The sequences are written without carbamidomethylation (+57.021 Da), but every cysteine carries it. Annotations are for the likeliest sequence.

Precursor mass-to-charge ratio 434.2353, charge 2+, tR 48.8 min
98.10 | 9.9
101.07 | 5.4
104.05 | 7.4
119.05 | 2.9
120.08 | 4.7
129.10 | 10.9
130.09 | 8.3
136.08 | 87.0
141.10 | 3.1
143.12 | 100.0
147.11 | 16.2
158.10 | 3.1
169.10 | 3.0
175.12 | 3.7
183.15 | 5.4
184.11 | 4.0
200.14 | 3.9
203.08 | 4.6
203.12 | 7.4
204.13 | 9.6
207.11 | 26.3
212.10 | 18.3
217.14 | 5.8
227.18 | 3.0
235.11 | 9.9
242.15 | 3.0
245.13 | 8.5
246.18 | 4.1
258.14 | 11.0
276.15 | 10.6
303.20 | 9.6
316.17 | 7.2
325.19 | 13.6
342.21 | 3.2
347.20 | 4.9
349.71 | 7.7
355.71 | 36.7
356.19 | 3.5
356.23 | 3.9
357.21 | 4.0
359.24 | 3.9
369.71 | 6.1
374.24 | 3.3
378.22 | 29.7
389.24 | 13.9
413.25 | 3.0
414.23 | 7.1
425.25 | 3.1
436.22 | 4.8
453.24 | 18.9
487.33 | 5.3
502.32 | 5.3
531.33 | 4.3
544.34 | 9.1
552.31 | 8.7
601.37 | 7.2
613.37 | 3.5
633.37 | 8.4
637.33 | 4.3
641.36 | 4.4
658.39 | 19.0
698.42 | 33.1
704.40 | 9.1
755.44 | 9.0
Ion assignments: Y immonium at 136.08, a2 at 207.11, y1 at 147.11, y3 at 389.24, y2-18 at 258.14, y1-18 at 129.10, y2 at 276.15, b2 at 235.11, y6 at 704.40, y5 at 633.37, y1-17 at 130.09, M immonium at 104.05, int AMI at 316.17, y4 at 502.32
Candidates:
  YAMIIEK - 99%
Modifications: none; Precursor error: -1.3 ppm; Matched intensity: 32%; Cleavages seen: 6 of 6; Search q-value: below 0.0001; Source protein: Phosphoenolpyruvate synthase (pps, Q1LNE0); Position in protein: 306-312; Precursor neutral mass: 866.456 Da; Order not fixed by the main ion series: none

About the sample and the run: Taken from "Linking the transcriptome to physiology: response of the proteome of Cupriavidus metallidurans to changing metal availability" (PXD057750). Derived from Cupriavidus metallidurans CH34. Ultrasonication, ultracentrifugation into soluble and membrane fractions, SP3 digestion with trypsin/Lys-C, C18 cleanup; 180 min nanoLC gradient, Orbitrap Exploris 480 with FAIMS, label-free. Conditions of this sample: medium: Tris-buffered mineral salt medium with sodium gluconate. Digestion enzyme: trypsin. Acquisition: HCD on Orbitrap Exploris 480.